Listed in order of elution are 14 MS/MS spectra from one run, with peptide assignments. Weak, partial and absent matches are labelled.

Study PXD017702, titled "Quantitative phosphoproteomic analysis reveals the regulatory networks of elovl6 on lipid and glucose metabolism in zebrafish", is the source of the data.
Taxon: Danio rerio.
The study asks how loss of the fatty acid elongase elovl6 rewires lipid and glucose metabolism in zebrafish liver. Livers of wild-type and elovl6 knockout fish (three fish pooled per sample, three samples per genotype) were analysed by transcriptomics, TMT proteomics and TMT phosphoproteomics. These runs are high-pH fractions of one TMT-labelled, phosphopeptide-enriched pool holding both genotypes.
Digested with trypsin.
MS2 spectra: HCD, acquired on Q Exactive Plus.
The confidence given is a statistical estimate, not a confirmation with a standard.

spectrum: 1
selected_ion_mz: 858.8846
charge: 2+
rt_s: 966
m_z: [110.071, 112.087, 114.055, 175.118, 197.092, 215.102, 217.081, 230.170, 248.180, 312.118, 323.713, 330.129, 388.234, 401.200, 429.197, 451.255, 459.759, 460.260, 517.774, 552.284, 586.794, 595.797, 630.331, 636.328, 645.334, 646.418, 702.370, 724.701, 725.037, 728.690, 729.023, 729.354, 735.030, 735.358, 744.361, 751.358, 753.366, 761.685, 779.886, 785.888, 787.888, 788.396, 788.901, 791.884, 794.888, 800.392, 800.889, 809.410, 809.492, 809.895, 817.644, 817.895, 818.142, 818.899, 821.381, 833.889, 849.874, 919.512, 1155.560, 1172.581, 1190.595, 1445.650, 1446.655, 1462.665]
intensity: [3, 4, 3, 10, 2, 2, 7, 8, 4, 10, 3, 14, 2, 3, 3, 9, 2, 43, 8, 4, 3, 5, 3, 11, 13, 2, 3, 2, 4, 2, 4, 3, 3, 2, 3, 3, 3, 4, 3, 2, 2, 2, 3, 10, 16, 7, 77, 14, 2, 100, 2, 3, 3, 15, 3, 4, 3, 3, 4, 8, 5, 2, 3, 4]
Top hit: [Acetyl]-ATDVSS[Phospho]DGSENK[TMT6plex]R (confidence 95%)
Mods: acetylation on the N-terminus, phosphorylation on S6 and a TMT 6/10/11-plex tag on K12 | Precursor error: -1.2 ppm | Explained intensity: 51%
Fragment ions:
* 175.118 = y1
* 646.418 = y3
* 919.512 = y6
* 460.260 = y6^2
* 517.774 = y7^2
* 114.055 = b1
* 215.102 = b2
* 330.129 = b3
* 429.197 = b4
* 451.255 = y6-18^2
* 552.284 = y8-98^2
* 1190.595 = y9-98
* 595.797 = y9-98^2
* 645.334 = y10-98^2
* 753.366 = y12-98^2
* 197.092 = b2-18
* 312.118 = b3-18
* 401.200 = a4
* 809.895 = precursor-98^2
* 849.874 = precursor-18^2
* 217.081 = internal TD
* 112.087 = immonium R-17
* 230.170 = tag ion

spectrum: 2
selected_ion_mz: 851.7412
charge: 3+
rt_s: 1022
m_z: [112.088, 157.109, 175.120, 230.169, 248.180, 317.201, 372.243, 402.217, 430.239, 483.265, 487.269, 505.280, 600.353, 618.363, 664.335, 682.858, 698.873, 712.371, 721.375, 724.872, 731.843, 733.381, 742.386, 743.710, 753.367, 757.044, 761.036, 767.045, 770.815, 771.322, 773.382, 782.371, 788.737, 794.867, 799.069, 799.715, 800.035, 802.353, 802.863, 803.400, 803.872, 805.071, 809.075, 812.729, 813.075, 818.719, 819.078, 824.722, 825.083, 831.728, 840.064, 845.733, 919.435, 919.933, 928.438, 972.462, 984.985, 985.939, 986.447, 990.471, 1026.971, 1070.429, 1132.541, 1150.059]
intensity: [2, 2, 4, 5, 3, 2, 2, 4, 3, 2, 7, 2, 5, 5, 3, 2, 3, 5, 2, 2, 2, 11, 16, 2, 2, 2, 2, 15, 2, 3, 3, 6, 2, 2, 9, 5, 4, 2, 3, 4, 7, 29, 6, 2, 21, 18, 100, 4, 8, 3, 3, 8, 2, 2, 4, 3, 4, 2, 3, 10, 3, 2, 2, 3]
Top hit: [TMT6plex]-SSTLPC[Carbamidomethyl]DS[Phospho]PSASRPSQRPASR (confidence 80%) or [TMT6plex]-SSTLPC[Carbamidomethyl]DSPSASRPS[Phospho]QRPASR (confidence 5%) or something else (confidence 15%)
The peaks do not settle the modification site.
Fragment ions (best match):
* 175.120 = y1
* 430.239 = y4
* 698.873 = y13^2
* 782.371 = y14^2
* 317.201 = b1
* 505.280 = b3
* 618.363 = b4
* 990.471 = b7
* 157.109 = y1-18
* 733.381 = y14-98^2
* 919.435 = y17-98^2
* 487.269 = b3-18
* 600.353 = b4-18
* 972.462 = b7-18
* 819.078 = precursor-98^3
* 845.733 = precursor-18^3
* 112.088 = immonium R-17
* 230.169 = tag ion
* 919.933 = y17-98^2 isotope

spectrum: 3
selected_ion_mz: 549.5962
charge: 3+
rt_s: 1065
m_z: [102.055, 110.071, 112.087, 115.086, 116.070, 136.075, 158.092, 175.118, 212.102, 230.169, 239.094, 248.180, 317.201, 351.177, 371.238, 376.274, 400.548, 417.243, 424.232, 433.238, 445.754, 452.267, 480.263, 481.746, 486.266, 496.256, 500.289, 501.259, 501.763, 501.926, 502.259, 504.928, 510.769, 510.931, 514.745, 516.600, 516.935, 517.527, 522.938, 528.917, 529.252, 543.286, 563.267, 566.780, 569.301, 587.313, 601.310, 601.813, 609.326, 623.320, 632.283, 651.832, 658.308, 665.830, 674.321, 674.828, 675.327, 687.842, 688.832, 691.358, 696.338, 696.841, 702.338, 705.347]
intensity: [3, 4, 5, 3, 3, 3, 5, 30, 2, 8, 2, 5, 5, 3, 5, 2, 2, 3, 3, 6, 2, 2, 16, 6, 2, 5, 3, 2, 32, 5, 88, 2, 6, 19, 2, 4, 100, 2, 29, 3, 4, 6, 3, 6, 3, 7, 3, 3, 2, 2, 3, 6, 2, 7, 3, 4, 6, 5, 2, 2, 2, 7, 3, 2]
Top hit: [TMT6plex]-SYPNRDTS[Phospho]LER (confidence 95%)
Mods: a TMT 6/10/11-plex tag on the N-terminus and phosphorylation on S8 | Precursor error: +0.2 ppm | Explained intensity: 41%
Fragment ions:
* 175.118 = y1
* 417.243 = y3
* 317.201 = b1
* 480.263 = b2
* 691.358 = b4
* 424.232 = b5^2
* 481.746 = b6^2
* 158.092 = y1-17
* 486.266 = y4-98
* 587.313 = y5-98
* 702.338 = y6-98
* 566.780 = b8-98^2
* 623.320 = b9-98^2
* 687.842 = b10-98^2
* 452.267 = a2
* 516.935 = precursor-98^3
* 102.055 = immonium E
* 112.087 = immonium R-17
* 136.075 = immonium Y
* 230.169 = tag ion

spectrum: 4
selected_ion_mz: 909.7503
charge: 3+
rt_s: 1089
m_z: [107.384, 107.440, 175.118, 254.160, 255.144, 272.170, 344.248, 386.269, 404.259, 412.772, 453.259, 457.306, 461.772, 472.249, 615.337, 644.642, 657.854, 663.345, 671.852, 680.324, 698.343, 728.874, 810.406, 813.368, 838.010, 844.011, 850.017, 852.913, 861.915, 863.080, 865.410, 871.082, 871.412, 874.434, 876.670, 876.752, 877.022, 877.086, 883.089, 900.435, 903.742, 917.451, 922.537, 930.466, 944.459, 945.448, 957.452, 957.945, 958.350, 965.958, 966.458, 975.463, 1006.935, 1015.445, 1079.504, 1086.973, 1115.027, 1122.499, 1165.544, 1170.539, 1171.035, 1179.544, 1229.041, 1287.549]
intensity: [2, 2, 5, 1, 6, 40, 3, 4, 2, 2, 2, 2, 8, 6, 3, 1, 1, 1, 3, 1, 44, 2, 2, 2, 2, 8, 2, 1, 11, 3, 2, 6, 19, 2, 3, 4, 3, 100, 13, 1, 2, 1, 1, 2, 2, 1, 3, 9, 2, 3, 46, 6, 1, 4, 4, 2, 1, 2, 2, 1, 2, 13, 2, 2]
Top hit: [TMT6plex]-RAPPRDYQENYQS[Phospho]DPEAEPR (confidence 99%)
Mods: a TMT 6/10/11-plex tag on the N-terminus and phosphorylation on S13 | Precursor error: +0.1 ppm | Explained intensity: 71%
Fragment ions:
* 175.118 = y1
* 272.170 = y2
* 472.249 = y4
* 698.343 = y6
* 813.368 = y7
* 386.269 = b1
* 457.306 = b2
* 404.259 = b5^2
* 922.537 = b6
* 461.772 = b6^2
* 671.852 = b9^2
* 728.874 = b10^2
* 810.406 = b11^2
* 874.434 = b12^2
* 1015.445 = b14^2
* 254.160 = y2-18
* 255.144 = y2-17
* 1287.549 = y11-98
* 1086.973 = y18-98^2
* 1122.499 = y19-98^2
* 453.259 = b6-17^2
* 663.345 = b9-17^2
* 966.458 = b14-98^2
* 1006.935 = b14-17^2
* 1079.504 = b16-98^2
* 1115.027 = b17-98^2
* 1179.544 = b18-98^2
* 877.086 = precursor-98^3
* 903.742 = precursor-18^3

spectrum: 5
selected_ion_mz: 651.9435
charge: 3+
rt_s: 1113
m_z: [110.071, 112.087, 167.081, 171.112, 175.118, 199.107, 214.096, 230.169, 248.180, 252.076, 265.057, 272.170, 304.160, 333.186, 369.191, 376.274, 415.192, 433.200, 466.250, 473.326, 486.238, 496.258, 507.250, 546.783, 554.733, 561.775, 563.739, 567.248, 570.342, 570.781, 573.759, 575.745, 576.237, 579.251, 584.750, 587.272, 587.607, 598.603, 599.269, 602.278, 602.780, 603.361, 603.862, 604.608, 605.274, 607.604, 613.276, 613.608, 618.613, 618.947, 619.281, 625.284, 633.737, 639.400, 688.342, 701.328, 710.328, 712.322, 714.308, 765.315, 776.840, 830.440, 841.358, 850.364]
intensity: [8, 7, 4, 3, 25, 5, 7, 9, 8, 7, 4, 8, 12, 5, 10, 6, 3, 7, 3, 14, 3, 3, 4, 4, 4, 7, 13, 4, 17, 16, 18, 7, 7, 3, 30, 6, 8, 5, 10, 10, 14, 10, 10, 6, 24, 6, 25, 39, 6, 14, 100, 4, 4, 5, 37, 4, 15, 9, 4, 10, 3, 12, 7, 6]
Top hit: [TMT6plex]-TLSTDM[Oxidation]S[Phospho]QGEMDTGR (confidence 35%) or [TMT6plex]-TLST[Phospho]DM[Oxidation]SQGEMDTGR (confidence 25%) or [TMT6plex]-TLS[Phospho]TDM[Oxidation]SQGEMDTGR (confidence 20%) or [TMT6plex]-T[Phospho]LSTDM[Oxidation]SQGEMDTGR (confidence 5%) or something else (confidence 15%)
The peaks do not settle the modification site.
Fragment ions (best match):
* 175.118 = y1
* 333.186 = y3
* 579.251 = y5
* 765.315 = y7
* 830.440 = b6-64
* 619.281 = precursor-98^3
* 112.087 = immonium R-17
* 230.169 = tag ion

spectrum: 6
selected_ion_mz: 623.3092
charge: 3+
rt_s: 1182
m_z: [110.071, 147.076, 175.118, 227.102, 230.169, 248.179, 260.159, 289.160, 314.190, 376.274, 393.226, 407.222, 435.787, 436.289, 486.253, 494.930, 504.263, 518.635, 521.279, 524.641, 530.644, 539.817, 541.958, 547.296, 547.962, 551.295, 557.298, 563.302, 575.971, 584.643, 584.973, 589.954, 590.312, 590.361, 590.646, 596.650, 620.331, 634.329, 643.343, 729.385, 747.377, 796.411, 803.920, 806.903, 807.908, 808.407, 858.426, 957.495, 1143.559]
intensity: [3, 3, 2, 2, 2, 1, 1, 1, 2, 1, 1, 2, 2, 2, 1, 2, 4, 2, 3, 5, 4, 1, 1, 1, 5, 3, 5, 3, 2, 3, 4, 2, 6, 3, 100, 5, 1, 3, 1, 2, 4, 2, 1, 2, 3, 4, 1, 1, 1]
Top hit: [TMT6plex]-T[Phospho]ASRGEVESRPELQ (confidence 65%) or [TMT6plex]-TAS[Phospho]RGEVESRPELQ (confidence 30%)
The peaks do not settle the modification site.
Fragment ions (best match):
* 147.076 = y1
* 260.159 = y2
* 486.253 = y4
* 729.385 = y6
* 858.426 = y7
* 957.495 = y8
* 1143.559 = y10
* 314.190 = b4-98^2
* 407.222 = b6-98^2
* 521.279 = b8-98^2
* 590.646 = precursor-98^3
* 227.102 = internal PE
* 230.169 = tag ion

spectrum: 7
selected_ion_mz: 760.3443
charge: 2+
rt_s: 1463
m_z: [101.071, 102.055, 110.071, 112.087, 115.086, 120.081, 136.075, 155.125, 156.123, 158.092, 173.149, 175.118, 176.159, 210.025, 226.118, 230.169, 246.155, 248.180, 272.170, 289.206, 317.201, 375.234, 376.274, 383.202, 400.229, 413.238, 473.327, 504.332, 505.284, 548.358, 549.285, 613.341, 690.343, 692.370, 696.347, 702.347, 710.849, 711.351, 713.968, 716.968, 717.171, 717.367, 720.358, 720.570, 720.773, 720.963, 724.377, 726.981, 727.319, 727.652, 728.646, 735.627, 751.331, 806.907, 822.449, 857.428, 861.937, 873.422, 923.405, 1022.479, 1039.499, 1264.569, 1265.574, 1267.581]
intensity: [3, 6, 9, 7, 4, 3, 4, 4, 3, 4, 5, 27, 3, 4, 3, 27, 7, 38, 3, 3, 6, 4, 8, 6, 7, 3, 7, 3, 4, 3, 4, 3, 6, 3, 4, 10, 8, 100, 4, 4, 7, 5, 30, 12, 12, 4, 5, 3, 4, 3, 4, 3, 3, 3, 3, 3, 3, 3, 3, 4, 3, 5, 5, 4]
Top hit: [TMT6plex]-SYS[Phospho]MENVPQR (confidence 95%)
Mods: a TMT 6/10/11-plex tag on the N-terminus and phosphorylation on S3 | Precursor error: -0.0 ppm | Explained intensity: 45%
Fragment ions:
* 175.118 = y1
* 400.229 = y3
* 613.341 = y5
* 873.422 = y7
* 317.201 = b1
* 158.092 = y1-17
* 383.202 = y3-17
* 724.377 = y6-18
* 549.285 = b3-98
* 923.405 = b6-98
* 1022.479 = b7-98
* 289.206 = a1
* 711.351 = precursor-98^2
* 751.331 = precursor-18^2
* 101.071 = immonium Q
* 102.055 = immonium E
* 112.087 = immonium R-17
* 136.075 = immonium Y
* 230.169 = tag ion

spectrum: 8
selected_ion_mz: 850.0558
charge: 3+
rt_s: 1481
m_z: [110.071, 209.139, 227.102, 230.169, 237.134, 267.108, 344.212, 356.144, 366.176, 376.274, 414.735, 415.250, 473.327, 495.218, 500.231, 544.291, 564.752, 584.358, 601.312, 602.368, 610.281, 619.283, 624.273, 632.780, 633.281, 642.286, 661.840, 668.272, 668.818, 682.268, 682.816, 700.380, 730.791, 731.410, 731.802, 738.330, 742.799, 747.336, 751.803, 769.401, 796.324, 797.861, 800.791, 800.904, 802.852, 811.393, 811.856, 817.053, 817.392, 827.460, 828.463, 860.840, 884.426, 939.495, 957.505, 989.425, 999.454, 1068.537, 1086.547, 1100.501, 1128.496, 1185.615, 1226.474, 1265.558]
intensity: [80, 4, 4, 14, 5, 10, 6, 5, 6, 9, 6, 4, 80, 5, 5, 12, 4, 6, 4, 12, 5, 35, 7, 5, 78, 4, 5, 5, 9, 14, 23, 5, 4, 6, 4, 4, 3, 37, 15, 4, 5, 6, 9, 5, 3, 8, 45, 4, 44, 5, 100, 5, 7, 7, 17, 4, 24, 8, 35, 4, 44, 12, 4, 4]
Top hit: [TMT6plex]-NAEGVS[Phospho]DDEHVEEPEEPK[TMT6plex] (confidence 99%)
Mods: a TMT 6/10/11-plex tag on the N-terminus, phosphorylation on S6 and a TMT 6/10/11-plex tag on K18 | Precursor error: +1.4 ppm | Explained intensity: 85%
Fragment ions:
* 376.274 = y1
* 473.327 = y2
* 602.368 = y3
* 731.410 = y4
* 828.463 = y5
* 414.735 = y5^2
* 957.505 = y6
* 1086.547 = y7
* 1185.615 = y8
* 661.840 = y9^2
* 344.212 = b1
* 415.250 = b2
* 544.291 = b3
* 601.312 = b4
* 700.380 = b5
* 1226.474 = b9
* 682.268 = b10^2
* 731.802 = b11^2
* 796.324 = b12^2
* 860.840 = b13^2
* 584.358 = y3-18
* 939.495 = y6-18
* 1068.537 = y7-18
* 769.401 = b6-98
* 884.426 = b7-98
* 999.454 = b8-98
* 1128.496 = b9-98
* 1265.558 = b10-98
* 633.281 = b10-98^2
* 682.816 = b11-98^2
* 747.336 = b12-98^2
* 811.856 = b13-98^2
* 989.425 = b16-98^2
* 817.392 = precursor-98^3
* 209.139 = internal HV-28
* 227.102 = internal EP
* 237.134 = internal HV
* 267.108 = internal EH
* 356.144 = internal EEP
* 366.176 = internal EHV
* 495.218 = internal EHVE
* 110.071 = immonium H
* 230.169 = tag ion

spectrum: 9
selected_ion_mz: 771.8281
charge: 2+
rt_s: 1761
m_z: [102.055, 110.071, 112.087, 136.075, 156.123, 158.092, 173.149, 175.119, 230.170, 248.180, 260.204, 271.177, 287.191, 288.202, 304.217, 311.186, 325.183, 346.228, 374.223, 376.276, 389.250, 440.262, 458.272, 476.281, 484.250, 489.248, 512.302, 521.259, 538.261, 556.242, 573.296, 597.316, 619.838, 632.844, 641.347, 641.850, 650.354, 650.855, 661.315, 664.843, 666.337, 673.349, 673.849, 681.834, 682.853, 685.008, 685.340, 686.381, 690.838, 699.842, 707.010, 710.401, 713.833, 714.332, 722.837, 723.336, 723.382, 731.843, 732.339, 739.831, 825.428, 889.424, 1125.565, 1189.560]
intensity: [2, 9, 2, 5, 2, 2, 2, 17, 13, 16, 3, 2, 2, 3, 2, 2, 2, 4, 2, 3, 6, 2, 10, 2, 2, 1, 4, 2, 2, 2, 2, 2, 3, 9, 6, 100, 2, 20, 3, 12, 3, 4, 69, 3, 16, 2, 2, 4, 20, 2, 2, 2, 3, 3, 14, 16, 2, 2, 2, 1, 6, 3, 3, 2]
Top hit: [TMT6plex]-GSM[Oxidation]AS[Phospho]LDS[Phospho]TLR (confidence 98%)
Mods: a TMT 6/10/11-plex tag on the N-terminus, oxidation on M3, phosphorylation on S5 and phosphorylation on S8 | Precursor error: +1.0 ppm | Explained intensity: 23%
Fragment ions:
* 175.119 = y1
* 288.202 = y2
* 389.250 = y3
* 287.191 = b1
* 374.223 = b2
* 521.259 = b3
* 158.092 = y1-17
* 271.177 = y2-17
* 458.272 = y4-98
* 573.296 = y5-98
* 686.381 = y6-98
* 661.315 = b5-98
* 889.424 = b7-98
* 346.228 = a2
* 722.837 = precursor-98^2
* 739.831 = precursor-64^2
* 112.087 = immonium R-17
* 230.170 = tag ion
* 723.336 = precursor-98^2 isotope

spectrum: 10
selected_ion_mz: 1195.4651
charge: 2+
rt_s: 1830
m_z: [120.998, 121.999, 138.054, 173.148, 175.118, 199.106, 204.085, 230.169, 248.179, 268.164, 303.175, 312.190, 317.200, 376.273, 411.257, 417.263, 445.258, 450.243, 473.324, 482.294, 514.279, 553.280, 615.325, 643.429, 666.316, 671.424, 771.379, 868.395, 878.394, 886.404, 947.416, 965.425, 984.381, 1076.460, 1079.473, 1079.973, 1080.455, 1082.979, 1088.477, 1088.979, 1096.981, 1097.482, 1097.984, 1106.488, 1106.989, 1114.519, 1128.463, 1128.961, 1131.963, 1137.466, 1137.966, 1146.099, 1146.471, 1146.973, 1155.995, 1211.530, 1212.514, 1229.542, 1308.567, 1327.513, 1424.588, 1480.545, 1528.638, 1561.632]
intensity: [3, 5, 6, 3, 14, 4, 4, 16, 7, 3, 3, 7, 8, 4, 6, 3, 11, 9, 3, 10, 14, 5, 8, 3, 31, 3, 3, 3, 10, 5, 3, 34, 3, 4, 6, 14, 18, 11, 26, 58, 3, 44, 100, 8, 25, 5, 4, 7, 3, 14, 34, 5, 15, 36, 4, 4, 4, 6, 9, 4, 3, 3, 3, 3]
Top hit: [TMT6plex]-SQS[Phospho]TSS[Phospho]DLDDSPDSEFQR (confidence 55%) or [TMT6plex]-SQS[Phospho]TS[Phospho]SDLDDSPDSEFQR (confidence 30%) or something else (confidence 15%)
The peaks do not settle the modification site.
Fragment ions (best match):
* 175.118 = y1
* 303.175 = y2
* 450.243 = y3
* 666.316 = y5
* 878.394 = y7
* 965.425 = y8
* 1080.455 = y9
* 1308.567 = y11
* 317.200 = b1
* 445.258 = b2
* 947.416 = y8-18
* 514.279 = b3-98
* 615.325 = b4-98
* 984.381 = b7-98
* 1327.513 = b10-98
* 417.263 = a2
* 1146.471 = precursor-98^2
* 230.169 = tag ion
* 1146.973 = precursor-98^2 isotope

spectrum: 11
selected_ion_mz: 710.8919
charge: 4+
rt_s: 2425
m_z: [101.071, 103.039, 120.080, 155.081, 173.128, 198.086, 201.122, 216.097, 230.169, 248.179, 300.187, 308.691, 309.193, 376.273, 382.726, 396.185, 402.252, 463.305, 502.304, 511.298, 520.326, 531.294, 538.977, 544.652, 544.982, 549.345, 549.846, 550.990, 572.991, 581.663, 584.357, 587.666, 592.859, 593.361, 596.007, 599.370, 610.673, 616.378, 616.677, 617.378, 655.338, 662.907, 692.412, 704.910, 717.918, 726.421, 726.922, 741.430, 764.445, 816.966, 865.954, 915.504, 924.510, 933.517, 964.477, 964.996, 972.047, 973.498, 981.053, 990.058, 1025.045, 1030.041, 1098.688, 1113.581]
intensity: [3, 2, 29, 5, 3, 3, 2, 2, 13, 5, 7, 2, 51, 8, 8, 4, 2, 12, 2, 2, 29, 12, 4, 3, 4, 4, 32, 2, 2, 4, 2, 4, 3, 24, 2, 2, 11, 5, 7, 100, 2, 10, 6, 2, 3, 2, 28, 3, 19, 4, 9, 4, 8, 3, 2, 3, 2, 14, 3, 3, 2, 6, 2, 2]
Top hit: [TMT6plex]-TAEPIK[TMT6plex]SPTS[Phospho]PTQSLFPGSK[TMT6plex] (confidence 85%) or [TMT6plex]-TAEPIK[TMT6plex]S[Phospho]PTSPTQSLFPGSK[TMT6plex] (confidence 10%)
The peaks do not settle the modification site.
Mods: a TMT 6/10/11-plex tag on the N-terminus, a TMT 6/10/11-plex tag on K6, phosphorylation on S10 and a TMT 6/10/11-plex tag on K20 | Precursor error: +1.5 ppm | Explained intensity: 78%
Fragment ions (best match):
* 376.273 = y1
* 463.305 = y2
* 520.326 = y3
* 617.378 = y4
* 309.193 = y4^2
* 764.445 = y5
* 382.726 = y5^2
* 402.252 = b2
* 531.294 = b3
* 741.430 = b5
* 1098.688 = b6
* 549.846 = b6^2
* 593.361 = b7^2
* 692.412 = b9^2
* 599.370 = y4-18
* 300.187 = y4-18^2
* 584.357 = b7-18^2
* 726.922 = b10-98^2
* 865.954 = b12-18^2
* 933.517 = b14-98^2
* 973.498 = b14-18^2
* 990.058 = b15-98^2
* 1030.041 = b15-18^2
* 155.081 = internal PG
* 173.128 = internal SL-28
* 198.086 = internal QS-18
* 201.122 = internal SL
* 216.097 = internal QS
* 101.071 = immonium Q
* 120.080 = immonium F
* 230.169 = tag ion

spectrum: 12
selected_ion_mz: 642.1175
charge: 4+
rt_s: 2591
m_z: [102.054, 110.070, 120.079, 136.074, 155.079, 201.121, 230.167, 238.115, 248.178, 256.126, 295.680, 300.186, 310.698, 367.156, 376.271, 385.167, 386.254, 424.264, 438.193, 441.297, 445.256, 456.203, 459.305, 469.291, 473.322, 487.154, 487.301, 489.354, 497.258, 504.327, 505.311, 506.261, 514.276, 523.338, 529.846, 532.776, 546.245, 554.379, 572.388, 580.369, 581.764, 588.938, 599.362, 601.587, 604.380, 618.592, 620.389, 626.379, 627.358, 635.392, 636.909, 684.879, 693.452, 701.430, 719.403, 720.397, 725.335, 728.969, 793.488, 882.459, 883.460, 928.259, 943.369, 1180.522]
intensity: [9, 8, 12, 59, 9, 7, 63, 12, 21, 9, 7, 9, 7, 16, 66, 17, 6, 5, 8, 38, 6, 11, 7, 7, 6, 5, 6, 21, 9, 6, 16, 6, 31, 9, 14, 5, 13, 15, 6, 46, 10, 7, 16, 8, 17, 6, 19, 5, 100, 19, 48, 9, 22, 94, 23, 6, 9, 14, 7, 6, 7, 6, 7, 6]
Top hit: [TMT6plex]-SQS[Phospho]IPGTEALLTK[TMT6plex]PVEK[TMT6plex] (confidence 98%)
Mods: a TMT 6/10/11-plex tag on the N-terminus, phosphorylation on S3, a TMT 6/10/11-plex tag on K13 and a TMT 6/10/11-plex tag on K17 | Precursor error: -1.0 ppm | Explained intensity: 63%
Fragment ions:
* 376.271 = y1
* 505.311 = y2
* 604.380 = y3
* 701.430 = y4
* 529.846 = y5^2
* 580.369 = y6^2
* 636.909 = y7^2
* 693.452 = y8^2
* 728.969 = y9^2
* 793.488 = y10^2
* 445.256 = b2
* 725.335 = b4
* 1180.522 = b9
* 487.301 = y2-18
* 514.276 = b3-98
* 627.358 = b4-98
* 155.079 = internal PG
* 238.115 = internal PGT-18
* 256.126 = internal PGT
* 385.167 = internal PGTE
* 441.297 = internal TK[TMT6plex]-18
* 456.203 = internal PGTEA
* 459.305 = internal TK[TMT6plex]
* 554.379 = internal K[TMT6plex]PV
* 572.388 = internal LTK[TMT6plex]
* 102.054 = immonium E
* 230.167 = tag ion

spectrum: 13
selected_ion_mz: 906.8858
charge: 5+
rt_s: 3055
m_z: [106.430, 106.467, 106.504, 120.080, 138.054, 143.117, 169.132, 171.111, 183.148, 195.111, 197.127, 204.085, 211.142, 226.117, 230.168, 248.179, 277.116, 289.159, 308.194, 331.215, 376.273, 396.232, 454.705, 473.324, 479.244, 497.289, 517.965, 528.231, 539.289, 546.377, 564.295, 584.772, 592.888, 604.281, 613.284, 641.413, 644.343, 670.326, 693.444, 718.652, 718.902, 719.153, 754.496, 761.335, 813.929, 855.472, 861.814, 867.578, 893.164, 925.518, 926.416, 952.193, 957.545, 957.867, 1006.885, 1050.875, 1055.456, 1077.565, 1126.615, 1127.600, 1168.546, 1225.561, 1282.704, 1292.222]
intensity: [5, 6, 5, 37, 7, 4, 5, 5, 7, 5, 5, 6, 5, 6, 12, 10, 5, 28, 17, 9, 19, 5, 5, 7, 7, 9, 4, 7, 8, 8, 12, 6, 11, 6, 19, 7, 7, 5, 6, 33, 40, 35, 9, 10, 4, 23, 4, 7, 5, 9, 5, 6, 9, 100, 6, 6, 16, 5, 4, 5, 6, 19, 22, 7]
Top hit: [TMT6plex]-TPS[Phospho]PSFELGLSSFPPLPGAAGNLK[TMT6plex]PEVK[TMT6plex]PENSLDNR (confidence 85%) or something else (confidence 15%)
Mods: a TMT 6/10/11-plex tag on the N-terminus, phosphorylation on S3, a TMT 6/10/11-plex tag on K24 and a TMT 6/10/11-plex tag on K28 | Precursor error: +2.4 ppm | Explained intensity: 50%
Fragment ions:
* 289.159 = y2
* 813.929 = y12^2
* 1282.704 = y20^2
* 855.472 = y20^3
* 893.164 = y21^3
* 925.518 = y22^3
* 957.867 = y23^3
* 1006.885 = y24^3
* 331.215 = b1
* 926.416 = b6
* 1055.456 = b7
* 1168.546 = b8
* 1225.561 = b9
* 497.289 = b3-98
* 761.335 = b5-18
* 143.117 = internal LG-28
* 171.111 = internal LG
* 183.148 = internal PL-28
* 195.111 = internal PP
* 211.142 = internal PL
* 226.117 = internal PGA
* 277.116 = internal FE
* 308.194 = internal PPL
* 120.080 = immonium F
* 230.168 = tag ion

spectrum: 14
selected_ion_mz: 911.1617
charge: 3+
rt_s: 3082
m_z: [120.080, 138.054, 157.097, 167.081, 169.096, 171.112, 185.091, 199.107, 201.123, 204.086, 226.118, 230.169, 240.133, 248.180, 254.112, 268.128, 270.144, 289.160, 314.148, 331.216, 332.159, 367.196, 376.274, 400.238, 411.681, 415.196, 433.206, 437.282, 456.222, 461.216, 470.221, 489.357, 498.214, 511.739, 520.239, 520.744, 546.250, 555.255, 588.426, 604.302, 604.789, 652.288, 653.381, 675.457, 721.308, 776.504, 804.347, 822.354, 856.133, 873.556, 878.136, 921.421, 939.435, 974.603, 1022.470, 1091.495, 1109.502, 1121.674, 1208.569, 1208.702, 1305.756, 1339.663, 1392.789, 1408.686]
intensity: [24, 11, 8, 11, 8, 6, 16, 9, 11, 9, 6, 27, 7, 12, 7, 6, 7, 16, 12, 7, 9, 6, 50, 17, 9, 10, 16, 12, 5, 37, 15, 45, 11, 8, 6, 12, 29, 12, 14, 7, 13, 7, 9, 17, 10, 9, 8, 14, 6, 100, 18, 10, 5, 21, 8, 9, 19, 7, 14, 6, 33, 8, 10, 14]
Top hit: [TMT6plex]-TS[Phospho]PGSTVTSVLSPSFTPTSVIK[TMT6plex] (confidence 99%)
Mods: a TMT 6/10/11-plex tag on the N-terminus, phosphorylation on S2 and a TMT 6/10/11-plex tag on K22 | Precursor error: +4.9 ppm | Explained intensity: 69%
Fragment ions:
* 376.274 = y1
* 489.357 = y2
* 588.426 = y3
* 675.457 = y4
* 776.504 = y5
* 873.556 = y6
* 437.282 = y6^2
* 974.603 = y7
* 1121.674 = y8
* 1208.702 = y9
* 1305.756 = y10
* 653.381 = y10^2
* 1392.789 = y11
* 331.216 = b1
* 498.214 = b2
* 652.288 = b4
* 939.435 = b7
* 1339.663 = b11
* 400.238 = b2-98
* 721.308 = b5-18
* 822.354 = b6-18
* 921.421 = b7-18
* 1022.470 = b8-18
* 1109.502 = b9-18
* 1208.569 = b10-18
* 1408.686 = b12-18
* 470.221 = a2
* 157.097 = internal SP-28
* 167.081 = internal SP-18
* 171.112 = internal TP-28
* 185.091 = internal SP
* 199.107 = internal TP
* 201.123 = internal TV
* 314.148 = internal PSF-18
* 332.159 = internal PSF
* 433.206 = internal PSFT
* 120.080 = immonium F
* 230.169 = tag ion